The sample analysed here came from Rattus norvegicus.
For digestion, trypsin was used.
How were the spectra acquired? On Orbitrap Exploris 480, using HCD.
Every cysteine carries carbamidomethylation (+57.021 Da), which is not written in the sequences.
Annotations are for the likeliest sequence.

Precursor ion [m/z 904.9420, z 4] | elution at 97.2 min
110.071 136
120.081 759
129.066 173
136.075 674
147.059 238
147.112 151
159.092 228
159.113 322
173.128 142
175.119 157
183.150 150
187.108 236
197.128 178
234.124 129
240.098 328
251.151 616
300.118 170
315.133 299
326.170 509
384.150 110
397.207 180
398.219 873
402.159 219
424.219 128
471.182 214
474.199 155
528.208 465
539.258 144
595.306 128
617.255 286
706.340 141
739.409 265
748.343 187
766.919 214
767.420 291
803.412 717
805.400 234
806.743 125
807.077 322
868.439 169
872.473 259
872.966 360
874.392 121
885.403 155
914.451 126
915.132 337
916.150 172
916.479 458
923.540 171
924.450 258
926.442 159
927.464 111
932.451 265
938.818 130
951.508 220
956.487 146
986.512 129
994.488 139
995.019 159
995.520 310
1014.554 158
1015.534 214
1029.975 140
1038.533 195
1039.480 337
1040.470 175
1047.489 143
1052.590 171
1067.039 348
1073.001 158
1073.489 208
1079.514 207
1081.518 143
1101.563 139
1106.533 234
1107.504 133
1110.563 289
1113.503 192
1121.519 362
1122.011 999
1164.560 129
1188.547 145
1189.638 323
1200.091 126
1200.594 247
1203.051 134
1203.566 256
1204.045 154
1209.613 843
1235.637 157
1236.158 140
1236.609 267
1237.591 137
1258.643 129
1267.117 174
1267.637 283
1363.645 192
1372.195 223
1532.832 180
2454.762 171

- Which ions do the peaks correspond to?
  y1 +R = 175.119, y8 = 923.540, y9 +E = 1052.590, y10 +H = 1189.638, y13 +PFV = 1532.832, y13(2+) = 766.919, y15(2+) +PN = 872.473, y17(2+) +AS = 951.508, y18(2+) +S = 995.019, y19(2+) +S = 1038.533, y20(2+) +G = 1067.039, y21(2+) +S = 1110.563, y23(2+) +PT = 1209.613, y23(3+) = 806.743, y24(2+) +D = 1267.117, y26(2+) +PL = 1372.195, y26(3+) = 915.132, y27(3+) +A = 938.818, y32(3+) = 1101.563, b3 +[Acetyl]-SQG = 315.133, b4 +S = 402.159, b7 +SGA = 617.255, y18-17(2+) = 986.512, y23-18(2+) = 1200.594, b2-18 = 240.098, b4-18 = 384.150, b5-18 = 471.182, b6-18 = 528.208, int PLD = 326.170, int APLD = 397.207, immonium H = 110.071, immonium F = 120.081, immonium W = 159.092, y13(2+) iso1 = 767.420, y23(3+) iso1 = 807.077, y18(2+) iso1 = 995.520

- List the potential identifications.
  [Acetyl]-SQGSSGAWAPLDPTSGSSASPNPFVHELHLSGLQR (99%)

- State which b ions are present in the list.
  b3, b4 and b7.